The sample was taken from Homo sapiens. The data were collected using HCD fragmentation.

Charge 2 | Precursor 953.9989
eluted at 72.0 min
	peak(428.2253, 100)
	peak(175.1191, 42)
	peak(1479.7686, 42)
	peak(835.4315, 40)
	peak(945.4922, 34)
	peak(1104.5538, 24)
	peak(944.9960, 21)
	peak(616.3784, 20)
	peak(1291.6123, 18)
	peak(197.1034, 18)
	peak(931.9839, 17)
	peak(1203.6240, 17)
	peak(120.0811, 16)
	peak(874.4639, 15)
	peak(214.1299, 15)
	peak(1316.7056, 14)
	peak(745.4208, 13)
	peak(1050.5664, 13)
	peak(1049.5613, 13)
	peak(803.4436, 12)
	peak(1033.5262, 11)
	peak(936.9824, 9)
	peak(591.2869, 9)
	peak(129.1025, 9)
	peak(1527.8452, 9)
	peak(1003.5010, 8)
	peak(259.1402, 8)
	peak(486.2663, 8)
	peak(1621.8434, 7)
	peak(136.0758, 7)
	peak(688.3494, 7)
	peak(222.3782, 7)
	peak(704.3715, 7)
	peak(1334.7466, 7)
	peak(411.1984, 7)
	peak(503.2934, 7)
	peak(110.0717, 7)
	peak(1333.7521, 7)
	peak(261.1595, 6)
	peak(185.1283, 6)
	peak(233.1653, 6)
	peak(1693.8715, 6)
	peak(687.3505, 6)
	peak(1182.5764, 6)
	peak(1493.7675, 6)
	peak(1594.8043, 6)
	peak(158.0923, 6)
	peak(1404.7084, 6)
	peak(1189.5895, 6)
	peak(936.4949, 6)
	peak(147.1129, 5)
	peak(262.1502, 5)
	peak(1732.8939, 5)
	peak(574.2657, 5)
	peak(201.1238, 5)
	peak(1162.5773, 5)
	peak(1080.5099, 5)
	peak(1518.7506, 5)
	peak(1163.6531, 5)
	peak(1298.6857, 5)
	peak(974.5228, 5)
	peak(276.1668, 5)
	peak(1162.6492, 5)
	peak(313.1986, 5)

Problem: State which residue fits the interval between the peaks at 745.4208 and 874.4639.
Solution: Here the gap is 129.0431, a match for glutamate (E) with its residue mass of 129.0426.

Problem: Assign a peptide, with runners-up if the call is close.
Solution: GRVDYLVTEEEINLTR
ID confidence: very strong

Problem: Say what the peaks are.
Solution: 136.08: Imm-Y, 158.09: y1-NH3, 175.12: y1, 197.10: b2-NH3, 201.12: internal VT, 214.13: b2, 259.14: y2-NH3, 276.17: y2, 313.20: b3, 411.20: b4-NH3, 428.23: b4, 486.27: y4-NH3, 503.29: y4, 574.27: b5-NH3, 591.29: b5, 616.38: y5, 687.35: b6-NH3, 704.37: b6, 745.42: y6, 803.44: b7, 874.46: y7, 945.00: precursor-H2O++, 945.49: precursor-NH3++, 1003.50: y8, 1033.53: b9, 1104.55: y9, 1162.58: b10, 1203.62: y10, 1291.61: b11, 1298.69: y11-H2O, 1316.71: y11, 1404.71: b12, 1479.77: y12, 1518.75: b13, 1594.80: y13, 1693.87: y14

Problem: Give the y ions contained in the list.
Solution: y1, y2, y4, y5, y6, y7, y8, y9, y10, y11, y12, y13 and y14.

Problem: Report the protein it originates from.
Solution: Synaptojanin-2-binding protein (SYNJ2BP, P57105), residues 3 to 18.

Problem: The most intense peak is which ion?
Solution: At m/z 428.2253 the ion is b4, which denotes the first 4 residues (GRVD), charge 1+.